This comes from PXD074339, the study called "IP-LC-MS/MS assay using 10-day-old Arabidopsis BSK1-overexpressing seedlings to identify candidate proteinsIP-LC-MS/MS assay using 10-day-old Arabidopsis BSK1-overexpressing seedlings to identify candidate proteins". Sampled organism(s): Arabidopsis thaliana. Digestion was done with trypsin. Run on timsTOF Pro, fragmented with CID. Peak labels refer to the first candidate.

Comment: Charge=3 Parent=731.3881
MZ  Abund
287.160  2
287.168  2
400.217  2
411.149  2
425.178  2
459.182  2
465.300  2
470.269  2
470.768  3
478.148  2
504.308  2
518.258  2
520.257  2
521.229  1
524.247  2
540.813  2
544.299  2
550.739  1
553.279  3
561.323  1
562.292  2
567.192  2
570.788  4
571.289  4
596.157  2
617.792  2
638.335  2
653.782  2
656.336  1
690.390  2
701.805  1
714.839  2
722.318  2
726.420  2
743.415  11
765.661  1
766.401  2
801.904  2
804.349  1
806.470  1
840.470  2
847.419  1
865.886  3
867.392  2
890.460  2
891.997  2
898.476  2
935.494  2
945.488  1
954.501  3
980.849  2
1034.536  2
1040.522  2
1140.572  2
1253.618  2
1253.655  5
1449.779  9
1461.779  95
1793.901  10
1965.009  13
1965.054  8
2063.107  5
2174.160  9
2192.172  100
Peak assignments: 470.269: b9++ | 562.292: y6 | 570.788: y11++ | 571.289: y11++ M+1 | 690.390: y7 | 945.488: y18-H2O++ | 954.501: y18++ | 1140.572: y11 | 1253.655: y12 | 1449.779: y14 | 1965.009: y19 | 2192.172: precursor
Sequences that fit:
1) KVGLTDEPVITDSFKASEAGK - high, 90%
PTMs: none | Molecular formula: C96H158N24O34 | Calculated mass: 2191.1372 Da | Intensity explained: 40% | Cleavages seen: 7 of 20 | Stretches of unproven order: K1-V2, L4-E7, P8-V9, T11-F14, A16-K21